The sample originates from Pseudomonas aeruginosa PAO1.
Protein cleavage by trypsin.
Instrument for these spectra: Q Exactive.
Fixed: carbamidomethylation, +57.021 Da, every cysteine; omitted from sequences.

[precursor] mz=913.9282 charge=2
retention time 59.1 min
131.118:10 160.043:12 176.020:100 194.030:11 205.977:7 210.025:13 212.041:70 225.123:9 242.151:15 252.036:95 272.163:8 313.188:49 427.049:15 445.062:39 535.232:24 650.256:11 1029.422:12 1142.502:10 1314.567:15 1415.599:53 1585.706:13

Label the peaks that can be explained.
y4: 535.232
y5 +D: 650.256
y8 +NQH: 1029.422
y9 +L: 1142.502
y12 +TGD: 1415.599
y14 +AV: 1585.706
b2 +LQ: 242.151
b3 +A: 313.188
b2-NH3: 225.123
int AVT: 272.163

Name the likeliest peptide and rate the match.
LQAVTGDLNQHDCAER [0.99]

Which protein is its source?
Probable dehydrogenase (PA4079, Q9HWU9), residues 52 to 67.

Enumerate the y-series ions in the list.
y4, y5, y8, y9, y12 and y14.

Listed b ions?
b2 and b3.

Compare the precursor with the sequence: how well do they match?
The m/z calculates to 913.9261, so the error is +2.3 ppm.